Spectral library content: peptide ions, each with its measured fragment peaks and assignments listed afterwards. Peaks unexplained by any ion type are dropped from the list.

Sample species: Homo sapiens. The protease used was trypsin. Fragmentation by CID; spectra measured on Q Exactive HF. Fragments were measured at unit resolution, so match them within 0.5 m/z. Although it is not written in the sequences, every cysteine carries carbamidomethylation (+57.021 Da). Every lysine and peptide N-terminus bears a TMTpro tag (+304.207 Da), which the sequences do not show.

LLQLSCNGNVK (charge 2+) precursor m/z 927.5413
390.29[245] [a1]
418.35[468] [b1 or y5++]
451.33[871] [y1]
531.37[405] [b2]
532.26[138] [b2 isotope]
550.37[170] [y2]
659.50[631] [b3]
664.39[204] [y3]
718.89[218] [y10++]
721.44[318] [y4]
772.46[685] [b4]
773.41[206] [b4 isotope]
918.85[999] [prec-H2O++]
995.56[306] [y6]
1082.56[993] [y7]
1083.57[132] [y7 isotope]
1133.63[238] [b7]
1195.62[396] [y8]
1304.66[174] [b9]
1323.68[366] [y9]
1403.76[636] [b10]
1404.77[227] [b10 isotope]
1436.76[471] [y10]
1437.72[220] [y10 isotope]
Confidence: high, 99%

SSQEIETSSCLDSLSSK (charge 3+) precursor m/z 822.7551
451.31[396] [y1]
452.34[58] [y1 isotope]
538.33[422] [y2]
539.27[68] [y2 isotope]
589.37[156] [b3-H2O]
625.38[865] [y3]
626.41[136] [y3 isotope]
736.36[90] [b4]
738.50[81] [y4]
849.47[216] [b5]
850.55[46] [b5 isotope]
856.04[219] [b13-H2O++]
864.82[220] [b13++]
912.56[999] [b14-H2O++]
921.57[218] [b14++ or y14-H2O++]
940.51[110] [y6]
956.11[148] [b15-H2O++]
965.07[463] [b15++]
978.52[202] [b6]
979.47[51] [b6 isotope]
999.67[152] [b16-H2O++]
1079.50[138] [b7]
1080.42[55] [b7 isotope]
1166.54[156] [b8]
1167.53[51] [b8 isotope]
1253.61[53] [b9]
Confidence: high, 99%

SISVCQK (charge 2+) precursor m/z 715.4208
364.28[181] [a1]
392.28[398] [b1]
451.30[395] [y1]
477.28[100] [a2]
487.29[123] [b2-H2O]
505.27[348] [b2]
562.34[125] [y2-NH3]
579.36[226] [y2]
592.35[279] [b3]
663.37[199] [a4]
673.40[238] [b4-H2O]
691.39[387] [b4]
706.64[999] [prec-H2O++]
739.34[560] [y3]
838.39[301] [y4]
851.45[222] [b5]
925.52[745] [y5]
926.53[161] [y5 isotope]
979.48[335] [b6]
1038.58[337] [y6]
Confidence: high, 99%

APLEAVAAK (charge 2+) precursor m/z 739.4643
348.29[142] [a1]
376.22[602] [b1]
377.15[49] [b1 isotope]
451.29[362] [y1]
452.32[54] [y1 isotope]
522.32[296] [y2]
523.33[41] [y2 isotope]
586.33[101] [b3]
587.45[49] [b3 isotope]
593.42[417] [y3]
594.35[76] [y3 isotope]
675.48[41] [y4-NH3]
687.39[48] [a4]
692.44[149] [y4]
715.45[203] [b4]
716.45[51] [b4 isotope]
730.53[287] [prec-H2O++]
763.46[215] [y5]
786.45[170] [b5]
857.50[61] [a6]
885.50[306] [b6]
886.42[59] [b6 isotope]
892.54[125] [y6]
956.59[264] [b7]
1027.57[188] [b8]
1028.57[110] [b8 isotope]
1102.65[999] [y8]
1103.63[203] [y8 isotope]
Confidence: high, 99%